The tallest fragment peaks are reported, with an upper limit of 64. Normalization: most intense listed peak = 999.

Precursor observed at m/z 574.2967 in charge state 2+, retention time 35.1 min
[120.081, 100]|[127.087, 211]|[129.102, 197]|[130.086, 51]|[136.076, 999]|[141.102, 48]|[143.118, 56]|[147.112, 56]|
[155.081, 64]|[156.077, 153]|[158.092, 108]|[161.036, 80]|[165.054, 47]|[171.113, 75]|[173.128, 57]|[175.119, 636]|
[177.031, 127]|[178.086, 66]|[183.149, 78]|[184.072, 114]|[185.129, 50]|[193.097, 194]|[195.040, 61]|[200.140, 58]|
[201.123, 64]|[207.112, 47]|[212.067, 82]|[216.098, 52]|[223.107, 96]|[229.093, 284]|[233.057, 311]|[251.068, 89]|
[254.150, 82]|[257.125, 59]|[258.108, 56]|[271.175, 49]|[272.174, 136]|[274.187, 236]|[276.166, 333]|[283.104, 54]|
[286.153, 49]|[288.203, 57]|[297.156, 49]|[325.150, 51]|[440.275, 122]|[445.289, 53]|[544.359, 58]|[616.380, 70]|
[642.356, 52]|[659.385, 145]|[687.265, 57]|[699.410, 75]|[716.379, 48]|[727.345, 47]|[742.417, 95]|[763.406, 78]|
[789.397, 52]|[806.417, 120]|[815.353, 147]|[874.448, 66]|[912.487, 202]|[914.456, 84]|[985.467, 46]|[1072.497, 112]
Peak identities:
| m/z | ion |
|---|---|
| 158.092 | y1-NH3 |
| 175.119 | y1 |
| 212.067 | b2-NH3 |
| 229.093 | b2 |
| 274.187 | y2 |
| 325.150 | b3-NH3 |
| 445.289 | y3 |
| 544.359 | y4 |
| 642.356 | y5-NH3 |
| 659.385 | y5 |
| 742.417 | y6-CH4SO |
| 789.397 | y6-NH3 |
| 806.417 | y6 |
Matches: {"NNIM(ox)DVK(carb)VR": "90%"}
Formula: C46H82N16O16S
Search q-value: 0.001

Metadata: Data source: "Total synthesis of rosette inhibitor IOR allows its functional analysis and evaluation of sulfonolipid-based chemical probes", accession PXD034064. The study examines the function and protein binding partners of the bacterial sulfonolipid IOR-1A, an inhibitor of rosette formation in the choanoflagellate Salpingoeca rosetta. Synthetic photoaffinity IOR probes were applied to live cells or lysates of S. rosetta and of the bacteria Algoriphagus machipongonensis and Echinicola pacifica. After UV crosslinking, probe-bound proteins were enriched and identified by chemical proteomics. Cleavage enzyme: trypsin.